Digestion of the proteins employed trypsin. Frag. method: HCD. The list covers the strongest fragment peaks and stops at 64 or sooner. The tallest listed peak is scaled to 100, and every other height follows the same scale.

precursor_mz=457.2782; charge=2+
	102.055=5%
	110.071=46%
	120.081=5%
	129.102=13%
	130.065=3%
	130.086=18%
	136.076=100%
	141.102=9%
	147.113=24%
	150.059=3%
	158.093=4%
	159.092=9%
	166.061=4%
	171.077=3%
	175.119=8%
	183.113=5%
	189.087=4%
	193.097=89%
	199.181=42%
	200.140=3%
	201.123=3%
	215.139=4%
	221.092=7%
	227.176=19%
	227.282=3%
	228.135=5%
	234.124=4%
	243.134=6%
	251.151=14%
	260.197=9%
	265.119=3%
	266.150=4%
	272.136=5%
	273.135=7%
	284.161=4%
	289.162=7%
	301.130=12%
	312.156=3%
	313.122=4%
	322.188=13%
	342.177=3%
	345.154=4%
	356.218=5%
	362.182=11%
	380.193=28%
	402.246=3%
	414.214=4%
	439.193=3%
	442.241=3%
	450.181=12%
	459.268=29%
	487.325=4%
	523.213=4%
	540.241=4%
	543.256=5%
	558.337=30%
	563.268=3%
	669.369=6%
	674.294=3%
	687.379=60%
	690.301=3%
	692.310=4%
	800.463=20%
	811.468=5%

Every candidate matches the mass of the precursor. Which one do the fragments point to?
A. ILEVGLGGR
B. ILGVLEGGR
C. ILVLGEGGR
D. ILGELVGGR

Choice A (ILEVGLGGR). Matched fragment ions of the b and y series: 9 for A, 6 for B, 5 for C and 5 for D.

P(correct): 99%
Ion assignments:
687.38 y7
199.18 a2
558.34 y6
459.27 y5
800.46 y8
227.18 b2
175.12 y1
289.16 y3
669.37 y7-H2O
102.06 imm. E
356.22 b3
272.14 y3-NH3
228.14 int. GLG
158.09 y1-NH3
402.25 y4
442.24 y5-NH3